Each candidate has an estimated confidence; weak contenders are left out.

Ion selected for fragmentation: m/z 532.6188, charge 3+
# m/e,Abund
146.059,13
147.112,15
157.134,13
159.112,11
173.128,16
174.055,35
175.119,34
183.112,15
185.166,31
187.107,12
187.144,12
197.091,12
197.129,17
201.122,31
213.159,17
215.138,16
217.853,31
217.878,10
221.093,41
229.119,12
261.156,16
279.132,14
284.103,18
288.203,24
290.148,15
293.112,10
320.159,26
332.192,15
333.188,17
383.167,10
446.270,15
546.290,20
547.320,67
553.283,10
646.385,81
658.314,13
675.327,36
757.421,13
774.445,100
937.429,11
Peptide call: LDSAHLQGDLTLANK (highly likely, 90%)
Molecular formula: C68H114N20O24
Calculated mass: 1594.8315 Da
Error: +1.9 ppm
Share of listed intensity explained: 23%
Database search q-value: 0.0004
Protein match: Protein AHNAK2 (AHNAK2, Q8IVF2)
Observed mass: 1594.835 Da
Assigned peaks: 147.112 [y1], 201.122 [a2], 229.119 [b2], 261.156 [y2], 332.192 [y3], 757.421 [y7-NH3], 774.445 [y7], 937.429 [b9]

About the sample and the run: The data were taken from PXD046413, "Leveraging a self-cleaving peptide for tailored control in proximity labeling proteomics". The sample was sourced from Homo sapiens. The sample: material: cells; extract: streptavidin pull-down of biotinylated proteins. Protease used: trypsin. The mass spectrometer used for acquisition was Q Exactive HF. Fragment m/z values are singly charged equivalents where a charge could be assigned, and as recorded otherwise.